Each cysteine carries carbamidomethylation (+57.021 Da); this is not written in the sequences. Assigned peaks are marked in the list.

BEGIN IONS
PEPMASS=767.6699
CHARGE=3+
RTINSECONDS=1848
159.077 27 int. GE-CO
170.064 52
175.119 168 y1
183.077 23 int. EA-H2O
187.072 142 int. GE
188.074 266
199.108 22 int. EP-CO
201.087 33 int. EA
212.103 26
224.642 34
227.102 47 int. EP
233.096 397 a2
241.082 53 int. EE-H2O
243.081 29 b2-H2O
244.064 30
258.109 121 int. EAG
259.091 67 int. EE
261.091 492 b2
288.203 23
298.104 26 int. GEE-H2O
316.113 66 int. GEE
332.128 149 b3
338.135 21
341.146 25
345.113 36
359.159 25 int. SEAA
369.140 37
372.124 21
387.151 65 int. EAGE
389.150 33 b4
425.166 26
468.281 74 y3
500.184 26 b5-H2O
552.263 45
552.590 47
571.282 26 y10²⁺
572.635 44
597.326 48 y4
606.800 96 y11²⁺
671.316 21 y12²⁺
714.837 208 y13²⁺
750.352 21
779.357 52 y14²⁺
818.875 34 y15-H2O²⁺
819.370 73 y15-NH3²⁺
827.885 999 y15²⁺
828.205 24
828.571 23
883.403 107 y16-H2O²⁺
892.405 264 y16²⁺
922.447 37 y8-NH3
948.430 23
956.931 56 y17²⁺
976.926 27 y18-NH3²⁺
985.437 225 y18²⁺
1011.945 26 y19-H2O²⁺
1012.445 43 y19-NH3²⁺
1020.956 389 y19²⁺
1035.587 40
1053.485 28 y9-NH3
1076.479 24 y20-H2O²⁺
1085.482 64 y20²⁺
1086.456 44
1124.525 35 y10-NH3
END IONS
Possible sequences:
#1 MEAGEEPESEAAMAAAEEHRR: 99%
Modified residues: none
Theoretical neutral mass: 2299.9798 Da
Matched intensity: 85%
Cleavages seen: 14 of 20
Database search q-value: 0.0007
Precursor neutral mass: 2299.988 Da
Peptide ends: one end was not made by the enzyme
Order taken from the database: A12-E17, H19-R20

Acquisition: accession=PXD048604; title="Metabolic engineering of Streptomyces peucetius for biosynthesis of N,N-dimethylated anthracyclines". Sample source (organism): Streptomyces peucetius subsp. caesius. For digestion, trypsin was used. Instrument used: Q Exactive HF. Fragmentation used: HCD.